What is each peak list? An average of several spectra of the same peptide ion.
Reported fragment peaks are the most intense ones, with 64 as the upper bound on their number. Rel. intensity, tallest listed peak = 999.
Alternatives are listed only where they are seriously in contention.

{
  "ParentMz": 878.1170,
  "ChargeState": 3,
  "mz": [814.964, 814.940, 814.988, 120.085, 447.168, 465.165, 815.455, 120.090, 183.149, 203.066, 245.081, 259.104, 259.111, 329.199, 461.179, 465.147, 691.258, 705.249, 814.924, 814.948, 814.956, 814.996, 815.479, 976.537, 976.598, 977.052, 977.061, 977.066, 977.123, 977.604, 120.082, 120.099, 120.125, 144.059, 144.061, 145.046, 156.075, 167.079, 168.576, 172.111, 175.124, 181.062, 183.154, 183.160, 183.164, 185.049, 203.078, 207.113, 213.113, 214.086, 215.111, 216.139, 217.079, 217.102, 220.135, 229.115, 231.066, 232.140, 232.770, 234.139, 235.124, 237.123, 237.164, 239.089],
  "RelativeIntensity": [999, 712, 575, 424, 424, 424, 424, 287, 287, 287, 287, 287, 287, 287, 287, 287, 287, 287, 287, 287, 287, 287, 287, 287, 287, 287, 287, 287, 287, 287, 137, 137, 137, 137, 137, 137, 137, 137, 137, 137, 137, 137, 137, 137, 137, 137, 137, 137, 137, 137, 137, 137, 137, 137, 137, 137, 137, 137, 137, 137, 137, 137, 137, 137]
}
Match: SFSDDEPIIPSPNSGPRPTPIVPGR, 60% or anything else, 40%
Peak identities: 329.199 -> y3; 814.948 -> y16^2; 976.537 -> y19^2; 977.052 -> y19^2 13C; 120.082 -> immonium F; 175.124 -> y1; 207.113 -> a2; 215.111 -> y2-NH3; 217.102 -> b2-H2O; 232.140 -> y2

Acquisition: The material is from Zea mays. MS2 fragmentation method: CID.